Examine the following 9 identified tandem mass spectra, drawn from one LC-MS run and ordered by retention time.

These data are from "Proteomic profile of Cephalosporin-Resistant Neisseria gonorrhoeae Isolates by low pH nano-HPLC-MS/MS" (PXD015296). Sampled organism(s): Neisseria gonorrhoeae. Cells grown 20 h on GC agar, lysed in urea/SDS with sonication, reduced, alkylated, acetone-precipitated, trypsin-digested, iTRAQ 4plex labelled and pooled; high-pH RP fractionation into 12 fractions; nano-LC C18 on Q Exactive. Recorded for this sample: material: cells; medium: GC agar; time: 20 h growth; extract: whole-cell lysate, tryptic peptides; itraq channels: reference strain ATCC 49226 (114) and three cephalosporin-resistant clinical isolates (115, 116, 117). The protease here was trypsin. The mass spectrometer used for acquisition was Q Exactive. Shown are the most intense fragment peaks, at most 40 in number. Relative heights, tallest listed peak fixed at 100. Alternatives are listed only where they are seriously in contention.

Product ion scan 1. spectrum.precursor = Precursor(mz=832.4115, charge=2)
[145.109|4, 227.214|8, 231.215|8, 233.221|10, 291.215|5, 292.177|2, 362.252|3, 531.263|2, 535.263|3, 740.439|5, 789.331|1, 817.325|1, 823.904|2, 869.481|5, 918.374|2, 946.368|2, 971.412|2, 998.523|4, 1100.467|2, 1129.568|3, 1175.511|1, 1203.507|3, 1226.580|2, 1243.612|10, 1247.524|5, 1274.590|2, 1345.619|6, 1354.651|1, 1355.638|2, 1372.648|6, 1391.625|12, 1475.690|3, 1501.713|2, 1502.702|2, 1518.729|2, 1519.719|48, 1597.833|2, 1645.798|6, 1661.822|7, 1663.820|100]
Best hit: (itraq4)-FENMEEGVTVAK(itraq4) plus a sodium ion in place of a proton (+21.982 Da), site not determined
Reliability: 90%
Fragment assignments:
[145.109|4 [whole tag], 227.214|8 [?], 231.215|8 [?], 233.221|10 [?], 291.215|5 [y1], 292.177|2 [b1], 362.252|3 [y2], 531.263|2 [?], 535.263|3 [b3], 740.439|5 [?], 789.331|1 [?], 817.325|1 [?], 823.904|2 [precursor-NH3 2+], 869.481|5 [y7], 918.374|2 [a6], 946.368|2 [b6], 971.412|2 [?], 998.523|4 [y8], 1100.467|2 [?], 1129.568|3 [y9], 1175.511|1 [a9], 1203.507|3 [b9], 1226.580|2 [y10-NH3], 1243.612|10 [y10], 1247.524|5 [?], 1274.590|2 [?], 1345.619|6 [?], 1354.651|1 [y11-H2O], 1355.638|2 [?], 1372.648|6 [y11], 1391.625|12 [?], 1475.690|3 [?], 1501.713|2 [?], 1502.702|2 [?], 1518.729|2 [?], 1519.719|48 [?], 1597.833|2 [?], 1645.798|6 [?], 1661.822|7 [?], 1663.820|100 [precursor]]

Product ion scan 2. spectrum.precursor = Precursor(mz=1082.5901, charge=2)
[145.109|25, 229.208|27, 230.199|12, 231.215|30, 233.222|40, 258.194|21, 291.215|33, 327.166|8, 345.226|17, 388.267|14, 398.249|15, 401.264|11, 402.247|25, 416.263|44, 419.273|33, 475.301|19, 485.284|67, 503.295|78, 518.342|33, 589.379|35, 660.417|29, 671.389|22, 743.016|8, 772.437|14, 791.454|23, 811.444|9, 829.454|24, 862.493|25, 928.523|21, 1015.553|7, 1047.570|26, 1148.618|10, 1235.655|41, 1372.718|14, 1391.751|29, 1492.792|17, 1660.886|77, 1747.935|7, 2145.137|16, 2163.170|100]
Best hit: (itraq4)-LSASPATGVSTGQAMAAVQK(itraq4) at M+1
Reliability: 99%
Intensity explained: 89%
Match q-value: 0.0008
Fragment assignments:
[145.109|25 [whole tag], 229.208|27 [?], 230.199|12 [a1], 231.215|30 [?], 233.222|40 [?], 258.194|21 [b1], 291.215|33 [y1], 327.166|8 [int ASPA], 345.226|17 [b2], 388.267|14 [a3], 398.249|15 [b3-H2O], 401.264|11 [y2-H2O], 402.247|25 [y2-NH3], 416.263|44 [b3], 419.273|33 [y2], 475.301|19 [a4], 485.284|67 [b4-H2O], 503.295|78 [b4], 518.342|33 [y3], 589.379|35 [y4], 660.417|29 [y5], 671.389|22 [b6], 743.016|8 [?], 772.437|14 [b7], 791.454|23 [y6], 811.444|9 [b8-H2O], 829.454|24 [b8], 862.493|25 [y7], 928.523|21 [b9], 1015.553|7 [b10], 1047.570|26 [y9], 1148.618|10 [y10], 1235.655|41 [y11], 1372.718|14 [b14], 1391.751|29 [y13], 1492.792|17 [y14], 1660.886|77 [y16], 1747.935|7 [?], 2145.137|16 [?], 2163.170|100 [precursor]]

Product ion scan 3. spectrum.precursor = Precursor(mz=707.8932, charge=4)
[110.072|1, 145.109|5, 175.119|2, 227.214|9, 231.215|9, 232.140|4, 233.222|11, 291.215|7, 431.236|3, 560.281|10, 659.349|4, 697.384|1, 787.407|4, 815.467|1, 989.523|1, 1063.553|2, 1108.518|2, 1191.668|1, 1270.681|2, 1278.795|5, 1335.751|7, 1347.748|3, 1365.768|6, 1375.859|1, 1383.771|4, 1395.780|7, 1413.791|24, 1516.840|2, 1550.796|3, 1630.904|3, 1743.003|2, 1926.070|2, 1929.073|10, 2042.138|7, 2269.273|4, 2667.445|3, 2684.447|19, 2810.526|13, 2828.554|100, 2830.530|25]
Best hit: (itraq4)-GTQEVQLGEILTDK(itraq4)EENAK(itraq4)K(itraq4), carrying a sodium ion in place of a proton (+21.982 Da) at an undetermined site
Reliability: 90%
Fragment assignments:
[110.072|1 [?], 145.109|5 [whole tag], 175.119|2 [?], 227.214|9 [?], 231.215|9 [?], 232.140|4 [?], 233.222|11 [?], 291.215|7 [y1], 431.236|3 [b3], 560.281|10 [b4], 659.349|4 [b5], 697.384|1 [?], 787.407|4 [b6], 815.467|1 [y10 2+], 989.523|1 [?], 1063.553|2 [?], 1108.518|2 [?], 1191.668|1 [?], 1270.681|2 [?], 1278.795|5 [y7], 1335.751|7 [?], 1347.748|3 [?], 1365.768|6 [?], 1375.859|1 [?], 1383.771|4 [?], 1395.780|7 [b12-H2O], 1413.791|24 [b12], 1516.840|2 [y9], 1550.796|3 [b13], 1630.904|3 [?], 1743.003|2 [y11], 1926.070|2 [?], 1929.073|10 [y13], 2042.138|7 [y14], 2269.273|4 [y16], 2667.445|3 [?], 2684.447|19 [?], 2810.526|13 [?], 2828.554|100 [precursor], 2830.530|25 [?]]

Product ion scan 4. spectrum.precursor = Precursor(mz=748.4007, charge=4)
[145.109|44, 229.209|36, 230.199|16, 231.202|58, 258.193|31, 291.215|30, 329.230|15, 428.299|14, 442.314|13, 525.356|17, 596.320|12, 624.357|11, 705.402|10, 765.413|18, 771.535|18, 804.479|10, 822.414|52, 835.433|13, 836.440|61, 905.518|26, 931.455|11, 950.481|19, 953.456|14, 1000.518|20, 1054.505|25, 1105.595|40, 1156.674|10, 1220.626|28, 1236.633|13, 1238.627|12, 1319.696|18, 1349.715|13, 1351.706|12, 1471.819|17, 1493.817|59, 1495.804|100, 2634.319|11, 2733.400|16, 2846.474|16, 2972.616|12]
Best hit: (itraq4)-IVAAK(itraq4)PQC(cam)VSEAEVDAETVEK(itraq4)ER
Reliability: 99%
Intensity explained: 41%
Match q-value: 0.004
Fragment assignments:
[145.109|44 [whole tag], 229.209|36 [?], 230.199|16 [a1], 231.202|58 [?], 258.193|31 [b1], 291.215|30 [?], 329.230|15 [?], 428.299|14 [b3], 442.314|13 [?], 525.356|17 [?], 596.320|12 [?], 624.357|11 [?], 705.402|10 [y4], 765.413|18 [?], 771.535|18 [b5], 804.479|10 [?], 822.414|52 [?], 835.433|13 [?], 836.440|61 [?], 905.518|26 [y6], 931.455|11 [?], 950.481|19 [?], 953.456|14 [?], 1000.518|20 [?], 1054.505|25 [?], 1105.595|40 [y8], 1156.674|10 [b8], 1220.626|28 [y9], 1236.633|13 [?], 1238.627|12 [?], 1319.696|18 [y10], 1349.715|13 [?], 1351.706|12 [?], 1471.819|17 [b11], 1493.817|59 [?], 1495.804|100 [precursor 2+], 2634.319|11 [y21], 2733.400|16 [y22], 2846.474|16 [?], 2972.616|12 [?]]

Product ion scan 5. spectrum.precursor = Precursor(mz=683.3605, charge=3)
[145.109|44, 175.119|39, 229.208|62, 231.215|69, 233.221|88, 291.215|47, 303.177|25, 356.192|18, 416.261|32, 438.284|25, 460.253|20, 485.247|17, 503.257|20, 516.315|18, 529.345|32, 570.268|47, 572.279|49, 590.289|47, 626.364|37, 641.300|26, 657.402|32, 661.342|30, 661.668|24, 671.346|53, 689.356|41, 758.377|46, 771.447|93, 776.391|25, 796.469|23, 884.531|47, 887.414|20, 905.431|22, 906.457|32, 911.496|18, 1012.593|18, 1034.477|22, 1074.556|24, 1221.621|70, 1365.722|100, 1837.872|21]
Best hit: (itraq4)-QETSVSEEQLNQLIQR at M+2
Reliability: 99%
Intensity explained: 49%
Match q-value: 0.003
Fragment assignments:
[145.109|44 [whole tag], 175.119|39 [y1], 229.208|62 [?], 231.215|69 [?], 233.221|88 [?], 291.215|47 [?], 303.177|25 [y2], 356.192|18 [int QLN], 416.261|32 [y3], 438.284|25 [?], 460.253|20 [?], 485.247|17 [b3-H2O], 503.257|20 [b3], 516.315|18 [?], 529.345|32 [y4], 570.268|47 [?], 572.279|49 [b4-H2O], 590.289|47 [b4], 626.364|37 [?], 641.300|26 [?], 657.402|32 [y5], 661.342|30 [?], 661.668|24 [?], 671.346|53 [b5-H2O], 689.356|41 [b5], 758.377|46 [b6-H2O], 771.447|93 [y6], 776.391|25 [b6], 796.469|23 [?], 884.531|47 [y7], 887.414|20 [b7-H2O], 905.431|22 [b7], 906.457|32 [?], 911.496|18 [?], 1012.593|18 [y8], 1034.477|22 [b8], 1074.556|24 [?], 1221.621|70 [?], 1365.722|100 [?], 1837.872|21 [?]]

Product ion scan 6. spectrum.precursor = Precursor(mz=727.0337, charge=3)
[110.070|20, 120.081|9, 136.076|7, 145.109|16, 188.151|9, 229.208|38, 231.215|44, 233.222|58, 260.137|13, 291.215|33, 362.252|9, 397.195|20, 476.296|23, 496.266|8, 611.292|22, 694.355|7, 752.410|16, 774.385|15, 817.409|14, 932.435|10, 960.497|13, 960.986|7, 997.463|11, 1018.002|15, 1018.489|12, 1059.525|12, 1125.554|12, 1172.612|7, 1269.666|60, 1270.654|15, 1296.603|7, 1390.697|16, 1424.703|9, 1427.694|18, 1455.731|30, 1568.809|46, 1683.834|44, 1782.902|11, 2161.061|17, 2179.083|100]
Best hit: (itraq4)-DHVDLGEPLGLDFEGGAK(itraq4) with a sodium ion in place of a proton (+21.982 Da); the site is not settled
Reliability: 90%
Fragment assignments:
[110.070|20 [Imm-H], 120.081|9 [Imm-F], 136.076|7 [?], 145.109|16 [whole tag], 188.151|9 [?], 229.208|38 [?], 231.215|44 [?], 233.222|58 [?], 260.137|13 [b1], 291.215|33 [y1], 362.252|9 [y2], 397.195|20 [b2], 476.296|23 [y4], 496.266|8 [b3], 611.292|22 [b4], 694.355|7 [?], 752.410|16 [y6], 774.385|15 [?], 817.409|14 [?], 932.435|10 [?], 960.497|13 [y17 2+], 960.986|7 [?], 997.463|11 [?], 1018.002|15 [?], 1018.489|12 [?], 1059.525|12 [y9], 1125.554|12 [?], 1172.612|7 [y10], 1269.666|60 [y11], 1270.654|15 [?], 1296.603|7 [?], 1390.697|16 [?], 1424.703|9 [?], 1427.694|18 [b12], 1455.731|30 [y13], 1568.809|46 [y14], 1683.834|44 [y15], 1782.902|11 [y16], 2161.061|17 [?], 2179.083|100 [precursor]]

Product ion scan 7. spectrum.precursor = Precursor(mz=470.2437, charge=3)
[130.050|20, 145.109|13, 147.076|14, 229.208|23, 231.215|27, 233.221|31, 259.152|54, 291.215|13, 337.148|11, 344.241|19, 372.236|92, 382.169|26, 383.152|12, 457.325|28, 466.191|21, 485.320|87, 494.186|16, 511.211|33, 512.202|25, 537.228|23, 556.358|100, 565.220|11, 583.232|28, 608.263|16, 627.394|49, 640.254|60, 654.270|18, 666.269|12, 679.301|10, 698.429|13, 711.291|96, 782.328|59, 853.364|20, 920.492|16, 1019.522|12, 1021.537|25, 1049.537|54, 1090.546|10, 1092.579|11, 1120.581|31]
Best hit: (itraq4)-NLLAAAAEEAAAQ + a sodium ion in place of a proton (+21.982 Da) (site open)
Reliability: 90%
Fragment assignments:
[130.050|20 [y1-NH3], 145.109|13 [whole tag], 147.076|14 [y1], 229.208|23 [?], 231.215|27 [?], 233.221|31 [?], 259.152|54 [b1], 291.215|13 [?], 337.148|11 [?], 344.241|19 [a2], 372.236|92 [b2], 382.169|26 [?], 383.152|12 [?], 457.325|28 [a3], 466.191|21 [?], 485.320|87 [b3], 494.186|16 [y5-NH3], 511.211|33 [y5], 512.202|25 [?], 537.228|23 [?], 556.358|100 [b4], 565.220|11 [?], 583.232|28 [?], 608.263|16 [?], 627.394|49 [b5], 640.254|60 [y6], 654.270|18 [?], 666.269|12 [?], 679.301|10 [?], 698.429|13 [b6], 711.291|96 [y7], 782.328|59 [y8], 853.364|20 [y9], 920.492|16 [?], 1019.522|12 [?], 1021.537|25 [a9], 1049.537|54 [b9], 1090.546|10 [?], 1092.579|11 [a10], 1120.581|31 [b10]]

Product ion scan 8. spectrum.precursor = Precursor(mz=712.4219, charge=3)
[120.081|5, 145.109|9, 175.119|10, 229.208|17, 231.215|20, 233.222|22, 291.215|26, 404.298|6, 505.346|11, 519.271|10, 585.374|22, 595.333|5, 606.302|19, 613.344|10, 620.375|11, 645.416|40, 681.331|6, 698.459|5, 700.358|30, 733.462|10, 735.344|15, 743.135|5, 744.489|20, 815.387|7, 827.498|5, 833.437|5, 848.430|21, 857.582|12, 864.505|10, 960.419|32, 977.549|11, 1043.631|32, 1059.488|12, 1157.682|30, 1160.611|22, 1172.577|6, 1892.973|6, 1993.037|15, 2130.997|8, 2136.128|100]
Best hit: (itraq4)-K(itraq4)LDVIAN(deam)NIMIDTLK(itraq4) at M+1
Reliability: 85%
Could also be: (itraq4)-K(itraq4)LDVIANN(deam)IMIDTLK(itraq4) at M+1 (prob. 5%)
Intensity explained: 33%
Fragment assignments, taking the likeliest candidate:
[120.081|5 [?], 145.109|9 [whole tag], 175.119|10 [?], 229.208|17 [?], 231.215|20 [?], 233.222|22 [?], 291.215|26 [y1], 404.298|6 [y2], 505.346|11 [y3], 519.271|10 [?], 585.374|22 [?], 595.333|5 [?], 606.302|19 [?], 613.344|10 [?], 620.375|11 [y4], 645.416|40 [b3], 681.331|6 [?], 698.459|5 [?], 700.358|30 [?], 733.462|10 [y5], 735.344|15 [?], 743.135|5 [?], 744.489|20 [b4], 815.387|7 [?], 827.498|5 [?], 833.437|5 [?], 848.430|21 [?], 857.582|12 [b5], 864.505|10 [y6], 960.419|32 [?], 977.549|11 [?], 1043.631|32 [b7], 1059.488|12 [?], 1157.682|30 [b8], 1160.611|22 [?], 1172.577|6 [?], 1892.973|6 [?], 1993.037|15 [?], 2130.997|8 [?], 2136.128|100 [?]]

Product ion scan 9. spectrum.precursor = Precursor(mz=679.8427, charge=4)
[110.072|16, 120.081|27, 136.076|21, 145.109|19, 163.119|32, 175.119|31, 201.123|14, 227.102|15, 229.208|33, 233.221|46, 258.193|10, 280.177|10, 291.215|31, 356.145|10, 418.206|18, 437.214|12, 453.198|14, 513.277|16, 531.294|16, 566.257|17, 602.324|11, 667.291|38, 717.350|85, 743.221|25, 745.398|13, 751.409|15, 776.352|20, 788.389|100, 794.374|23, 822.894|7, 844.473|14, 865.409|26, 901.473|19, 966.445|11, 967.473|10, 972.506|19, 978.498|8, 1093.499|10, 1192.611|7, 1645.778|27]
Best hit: (itraq4)-GESIADALAVPPEEVDIADIEFDR at M+1
Reliability: 99%
Intensity explained: 64%
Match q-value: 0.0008
Fragment assignments:
[110.072|16 [?], 120.081|27 [Imm-F], 136.076|21 [?], 145.109|19 [whole tag], 163.119|32 [?], 175.119|31 [y1], 201.123|14 [int SI], 227.102|15 [int PE], 229.208|33 [?], 233.221|46 [?], 258.193|10 [?], 280.177|10 [?], 291.215|31 [?], 356.145|10 [int PEE], 418.206|18 [b3], 437.214|12 [y3], 453.198|14 [int PPEE], 513.277|16 [b4-H2O], 531.294|16 [b4], 566.257|17 [y4], 602.324|11 [b5], 667.291|38 [int PPEEVD], 717.350|85 [b6], 743.221|25 [?], 745.398|13 [?], 751.409|15 [?], 776.352|20 [y6-H2O], 788.389|100 [b7], 794.374|23 [y6], 822.894|7 [y14 2+], 844.473|14 [?], 865.409|26 [y7], 901.473|19 [b8], 966.445|11 [?], 967.473|10 [?], 972.506|19 [b9], 978.498|8 [y8], 1093.499|10 [y9], 1192.611|7 [?], 1645.778|27 [?]]